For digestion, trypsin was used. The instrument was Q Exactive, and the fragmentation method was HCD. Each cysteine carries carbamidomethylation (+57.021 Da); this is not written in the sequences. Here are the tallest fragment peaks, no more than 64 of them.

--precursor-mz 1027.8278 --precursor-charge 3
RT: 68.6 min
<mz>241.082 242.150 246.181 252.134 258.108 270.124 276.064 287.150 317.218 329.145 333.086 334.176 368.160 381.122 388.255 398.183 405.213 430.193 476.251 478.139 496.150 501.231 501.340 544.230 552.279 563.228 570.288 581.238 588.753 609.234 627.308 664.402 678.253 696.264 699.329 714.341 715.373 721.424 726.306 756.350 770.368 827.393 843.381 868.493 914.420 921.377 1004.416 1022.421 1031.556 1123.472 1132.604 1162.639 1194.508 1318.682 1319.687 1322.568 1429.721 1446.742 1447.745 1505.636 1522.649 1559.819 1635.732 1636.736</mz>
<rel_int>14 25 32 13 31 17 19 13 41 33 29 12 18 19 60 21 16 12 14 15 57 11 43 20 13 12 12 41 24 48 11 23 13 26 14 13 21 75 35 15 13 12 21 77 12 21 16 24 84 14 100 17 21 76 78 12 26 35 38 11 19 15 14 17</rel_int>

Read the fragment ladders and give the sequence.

The precursor ion at m/z 1027.8278 carries charge 3+, so its neutral mass is 3080.462 Da.

Start at 19.018 (water plus a proton) and follow the y series from the C-terminus:
y2 246.181: +227.163 = a gap that could be K + V
y3 317.218: +71.037 = A
y4 388.255: +71.037 = A
y5 501.340: +113.085 = L/I
y6 664.402: +163.062 = Y
y7 721.424: +57.022 = G
y8 868.493: +147.069 = F
y9 1031.556: +163.063 = Y
y10 1132.604: +101.048 = T
y11 1318.682: +186.078 = W
y12 1446.742: +128.060 = Q
y13 1559.819: +113.077 = L/I
Final y -> MH+: 1521.65 = a gap of unknown composition

The b series is read from the N-terminus and starts from a proton (1.007):
b? 381.122: +380.115 = a gap of unknown composition
b? 496.150: +115.028 = D
b? 609.234: +113.084 = L/I
b? 696.264: +87.030 = S
b? 921.377: +225.113 = a gap that could be P + Q
b? 1022.421: +101.044 = T
b? 1123.472: +101.051 = T
b? 1194.508: +71.036 = A
b? 1322.568: +128.060 = Q
b? 1522.649: +200.081 = a gap that could be A + E
b? 1635.732: +113.083 = L/I

That gives <380.115>DLS<225.113>TTAQ<200.081>LQWTYFGYLAA<227.163>; these steps do not settle the rest. Each L may be isoleucine.

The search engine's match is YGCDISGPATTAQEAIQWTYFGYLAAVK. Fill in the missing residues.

The gap of 380.115 is YGC[Carbamidomethyl], calculated 380.115.
The gap of 225.113 is GPA, calculated 225.111.
The gap of 200.081 is EA, calculated 200.080.
The gap of 227.163 is VK, calculated 227.163.
The peptide's calculated mass is 3080.459 Da.

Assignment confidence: 99%
Assignments: 1132.604 y10, 1031.556 y9, 1319.687 y11 M+1, 868.493 y8, 1318.682 y11, 721.424 y7, 388.255 y4, 496.150 b4, 609.234 b5, 501.340 y5, 581.238 a5, 317.218 y3, 1447.745 y12 M+1, 1446.742 y12, 329.145 int. AQE, 246.181 y2, 258.108 int. QE, 333.086 int. GCD, 1429.721 y12-17, 696.264 b6, 242.150 int. IQ, 1022.421 b10, 664.402 y6, 1194.508 b12, 921.377 b9, 1522.649 b15, 276.064 int. CD, 381.122 b3, 368.160 int. YFG, 1636.736 b16 M+1, 1004.416 b10-18, 405.213 int. GYLA, 478.139 b4-18, 1559.819 y13, 1123.472 b11, 1635.732 b16, 678.253 b6-18, 430.193 int. TAQE, 334.176 int. GYL, 570.288 int. PATTAQ, 1322.568 b13